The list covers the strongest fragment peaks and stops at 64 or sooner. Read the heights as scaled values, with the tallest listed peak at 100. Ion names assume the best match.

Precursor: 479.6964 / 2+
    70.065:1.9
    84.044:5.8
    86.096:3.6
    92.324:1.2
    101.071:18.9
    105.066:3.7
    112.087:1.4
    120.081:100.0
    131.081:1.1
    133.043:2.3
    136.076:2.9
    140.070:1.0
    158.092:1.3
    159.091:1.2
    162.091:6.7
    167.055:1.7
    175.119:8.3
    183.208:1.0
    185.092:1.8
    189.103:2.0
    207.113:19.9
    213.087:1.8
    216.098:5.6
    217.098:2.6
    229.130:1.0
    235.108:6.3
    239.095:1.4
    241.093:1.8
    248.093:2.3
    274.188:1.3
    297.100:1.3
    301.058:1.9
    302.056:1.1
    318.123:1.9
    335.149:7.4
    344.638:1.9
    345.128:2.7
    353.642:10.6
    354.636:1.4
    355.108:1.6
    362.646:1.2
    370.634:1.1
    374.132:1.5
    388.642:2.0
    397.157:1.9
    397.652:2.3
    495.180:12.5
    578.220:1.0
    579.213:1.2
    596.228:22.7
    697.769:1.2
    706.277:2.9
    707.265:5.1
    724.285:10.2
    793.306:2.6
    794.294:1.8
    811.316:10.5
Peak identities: y1 +R = 175.119, y2 +C(cam) = 335.149, y3 +C(cam) = 495.180, y4 +T = 596.228, y5 +Q = 724.285, y5++ = 362.646, y6 +S = 811.316, b2 +FS = 235.108, y1-NH3 = 158.092, y2-NH3 = 318.123, y4-H2O = 578.220, y5-H2O = 706.277, y5-NH3 = 707.265, y5-H2O++ = 353.642, y6-H2O = 793.306, y6-NH3 = 794.294, y6-H2O++ = 397.157, y6-NH3++ = 397.652, b2-H2O = 217.098, a2 = 207.113, int SQ = 216.098, immonium Q-NH3 = 84.044, immonium Q = 101.071, immonium R-NH3 = 112.087, immonium F = 120.081, immonium C(cam) = 133.043
Candidate: FSQTC(cam)C(cam)R (confidence 99%)
Modifications: carbamidomethylation on C5 and carbamidomethylation on C6
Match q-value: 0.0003
Source protein: Stigma-specific STIG1-like protein 1 (At4g26880, Q9SZ28)
Residues: 112-118
Residues whose order the peaks leave open: none

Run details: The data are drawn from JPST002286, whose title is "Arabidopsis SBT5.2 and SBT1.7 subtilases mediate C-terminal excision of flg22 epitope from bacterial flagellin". Experimental condition: organism: Arabidopsis thaliana; strain: Columbia; material: native 2D gel piece of submerged culture medium; genotype: wild type; medium: B5 liquid medium with 1% sucrose; extract: in-gel Lys-C/trypsin digest. The digestion used trypsin. Recorded with HCD fragmentation (instrument: Q Exactive).